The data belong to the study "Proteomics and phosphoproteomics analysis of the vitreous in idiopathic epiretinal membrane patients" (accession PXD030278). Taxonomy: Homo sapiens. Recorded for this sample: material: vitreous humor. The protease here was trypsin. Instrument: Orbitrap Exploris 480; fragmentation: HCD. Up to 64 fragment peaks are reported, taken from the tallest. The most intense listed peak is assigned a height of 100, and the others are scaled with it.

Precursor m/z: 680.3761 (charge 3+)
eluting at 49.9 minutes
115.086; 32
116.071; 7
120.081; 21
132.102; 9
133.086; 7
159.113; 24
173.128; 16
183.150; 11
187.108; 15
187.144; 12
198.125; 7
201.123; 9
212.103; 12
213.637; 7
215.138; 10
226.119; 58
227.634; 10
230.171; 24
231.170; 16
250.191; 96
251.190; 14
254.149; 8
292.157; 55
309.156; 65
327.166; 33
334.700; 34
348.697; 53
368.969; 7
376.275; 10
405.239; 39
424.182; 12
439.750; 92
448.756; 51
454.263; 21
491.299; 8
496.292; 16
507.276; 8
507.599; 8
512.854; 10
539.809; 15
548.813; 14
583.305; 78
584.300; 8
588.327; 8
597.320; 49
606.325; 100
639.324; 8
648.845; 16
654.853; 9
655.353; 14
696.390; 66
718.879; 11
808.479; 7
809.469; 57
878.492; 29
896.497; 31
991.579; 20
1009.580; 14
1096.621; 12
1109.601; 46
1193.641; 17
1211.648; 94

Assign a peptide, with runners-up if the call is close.
[TMT6plex]-SHEILSISDPQTLASVL (prob. 0.99)

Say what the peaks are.
y1 (132.102) | internal SV-CO (159.113) | internal LS-CO (173.128) | internal SV (187.108) | internal TL-CO (187.144) | internal PQ-CO (198.125) | internal LS (201.123) | internal TL (215.138) | internal PQ (226.119) | b2^2 (227.634) | whole tag (230.171) | y2 (231.170) | b3^2 (292.157) | internal PQT-H2O (309.156) | internal PQT (327.166) | b4^2 (348.697) | b5^2 (405.239) | b6-H2O^2 (439.750) | b6^2 (448.756) | b2 (454.263) | b7-H2O^2 (496.292) | b8-H2O^2 (539.809) | b8^2 (548.813) | b3 (583.305) | b9-H2O^2 (597.320) | b9^2 (606.325) | b10^2 (654.853) | b10^2 iso1 (655.353) | b4 (696.390) | b11^2 (718.879) | b5 (809.469) | b6-H2O (878.492) | b6 (896.497) | b7-H2O (991.579) | b7 (1009.580) | b8 (1096.621) | b9-H2O (1193.641) | b9 (1211.648)

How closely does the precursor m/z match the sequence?
The calculated m/z comes out at 680.3789, for an error of -4.1 ppm.